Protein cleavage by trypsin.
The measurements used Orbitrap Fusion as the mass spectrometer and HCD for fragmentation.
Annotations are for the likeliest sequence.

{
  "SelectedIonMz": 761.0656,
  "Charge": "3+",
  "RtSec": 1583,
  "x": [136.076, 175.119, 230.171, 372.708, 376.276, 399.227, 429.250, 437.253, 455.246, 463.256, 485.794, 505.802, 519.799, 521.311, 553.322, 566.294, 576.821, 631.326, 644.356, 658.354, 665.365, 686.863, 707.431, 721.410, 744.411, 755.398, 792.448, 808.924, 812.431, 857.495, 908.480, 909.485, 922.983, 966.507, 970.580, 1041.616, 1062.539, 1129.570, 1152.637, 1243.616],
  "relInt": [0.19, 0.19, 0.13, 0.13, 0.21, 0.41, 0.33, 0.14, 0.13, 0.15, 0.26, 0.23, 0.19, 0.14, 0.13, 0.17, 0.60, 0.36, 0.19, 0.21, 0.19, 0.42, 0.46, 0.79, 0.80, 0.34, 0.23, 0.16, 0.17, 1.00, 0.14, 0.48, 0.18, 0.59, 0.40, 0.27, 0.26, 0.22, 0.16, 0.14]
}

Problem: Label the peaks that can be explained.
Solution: 136.076 imm(Y), 175.119 y1, 230.171 cleaved tag, 399.227 b5 2+, 437.253 y3, 455.246 y7 2+, 463.256 b7 2+, 519.799 b8 2+, 566.294 y4, 576.821 b9 2+, 658.354 b10 2+, 665.365 y5, 686.863 b11 2+, 755.398 p-NH3 3+, 808.924 b13 2+, 812.431 y6, 908.480 b7-NH3, 909.485 y7, 922.983 b15 2+, 966.507 y8, 1129.570 y9, 1152.637 b9, 1243.616 y10

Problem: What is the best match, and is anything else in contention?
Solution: [TMT6plex]-QRPADAGLNYGPFVEYVR
Match confidence: 0.90

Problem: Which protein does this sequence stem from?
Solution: Uncharacterized protein (CHLRE_02g102050v5, A0A2K3E2D1), residues 842 to 859.

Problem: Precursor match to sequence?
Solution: Compared with the calculated m/z (761.0691), the error amounts to -4.6 ppm.

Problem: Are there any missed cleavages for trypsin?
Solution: Count: 0.